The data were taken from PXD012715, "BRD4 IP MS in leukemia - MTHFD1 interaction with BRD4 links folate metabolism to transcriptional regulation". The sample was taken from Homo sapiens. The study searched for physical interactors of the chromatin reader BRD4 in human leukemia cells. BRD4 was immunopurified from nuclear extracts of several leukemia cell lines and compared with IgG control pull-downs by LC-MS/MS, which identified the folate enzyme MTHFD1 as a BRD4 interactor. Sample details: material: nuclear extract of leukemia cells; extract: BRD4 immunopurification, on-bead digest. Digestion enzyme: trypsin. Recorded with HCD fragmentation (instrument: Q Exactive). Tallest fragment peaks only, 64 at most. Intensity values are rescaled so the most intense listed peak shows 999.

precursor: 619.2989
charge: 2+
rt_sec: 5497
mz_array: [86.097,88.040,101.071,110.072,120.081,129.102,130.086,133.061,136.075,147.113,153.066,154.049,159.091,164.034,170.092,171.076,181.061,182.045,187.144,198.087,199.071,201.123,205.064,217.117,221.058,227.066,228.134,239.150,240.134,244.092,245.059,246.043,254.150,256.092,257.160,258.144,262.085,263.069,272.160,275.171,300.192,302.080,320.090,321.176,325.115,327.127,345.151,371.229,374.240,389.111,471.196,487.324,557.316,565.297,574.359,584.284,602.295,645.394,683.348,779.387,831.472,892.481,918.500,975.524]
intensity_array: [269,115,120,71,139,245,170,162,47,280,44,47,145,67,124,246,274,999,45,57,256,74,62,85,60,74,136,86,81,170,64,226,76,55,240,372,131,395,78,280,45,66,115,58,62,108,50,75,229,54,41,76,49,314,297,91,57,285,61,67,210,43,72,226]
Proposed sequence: N(deam)M(ox)GSWASLVQK 99%
Modified residues: deamidation on N1 and oxidation on M2 | Matched intensity: 57% | Protein: Bromodomain-containing protein 4 (BRD4, O60885) | Taxon: Homo sapiens | Order not shown by the fragments: N1-M2
Ion assignments:
y1 +K 147.113
y2 +Q 275.171
y3 +V 374.240
y4 +L 487.324
y5 +S 574.359
y6 +A 645.394
y7 +W 831.472
y8 +S 918.500
y9 +G 975.524
b2 +N(deam)M(ox) 263.069
b3 +G 320.090
y1-H2O 129.102
y1-NH3 130.086
y2-H2O 257.160
y2-NH3 258.144
b2-CH4SO 199.071
b2-H2O 245.059
b2-NH3 246.043
b3-CH4SO 256.092
b3-H2O 302.080
b4-H2O 389.111
a1 88.040
internal SL 201.123
internal M(ox)G 205.064
internal VQ 228.134
internal ASL-H2O 254.150
internal ASL 272.160
internal SLV 300.192
internal ASLV 371.229
imm(L/I) 86.097
imm(Q) 101.071
imm(W) 159.091